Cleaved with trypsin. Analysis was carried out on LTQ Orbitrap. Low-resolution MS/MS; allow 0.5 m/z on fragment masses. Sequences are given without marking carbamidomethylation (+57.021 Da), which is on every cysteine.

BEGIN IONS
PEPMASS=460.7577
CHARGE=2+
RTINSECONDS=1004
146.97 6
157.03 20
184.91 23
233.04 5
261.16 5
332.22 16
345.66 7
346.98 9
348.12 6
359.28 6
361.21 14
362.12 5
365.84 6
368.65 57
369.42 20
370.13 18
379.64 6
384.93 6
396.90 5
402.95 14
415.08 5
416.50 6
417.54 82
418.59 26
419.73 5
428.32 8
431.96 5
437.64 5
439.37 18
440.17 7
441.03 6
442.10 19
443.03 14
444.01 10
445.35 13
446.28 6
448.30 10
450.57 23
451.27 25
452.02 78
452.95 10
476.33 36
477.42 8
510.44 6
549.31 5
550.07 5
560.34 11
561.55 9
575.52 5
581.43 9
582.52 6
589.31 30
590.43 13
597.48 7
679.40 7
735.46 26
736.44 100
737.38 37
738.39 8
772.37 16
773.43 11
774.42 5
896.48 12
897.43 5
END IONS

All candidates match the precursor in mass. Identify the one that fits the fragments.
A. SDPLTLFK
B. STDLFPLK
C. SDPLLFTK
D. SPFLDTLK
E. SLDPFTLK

Choose D, SPFLDTLK.

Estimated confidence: almost certain
Marked peaks: 157.03: a2+, 332.22: b3+, 361.21: y3+, 362.12: y3+ isotope, 368.65: y6++, 417.54: y7++, 445.35: b4+, 452.02: prec-H2O++, 476.33: y4+, 477.42: y4+ isotope, 560.34: b5+, 589.31: y5+, 590.43: y5+ isotope, 736.44: y6+, 737.38: y6+ isotope, 774.42: b7+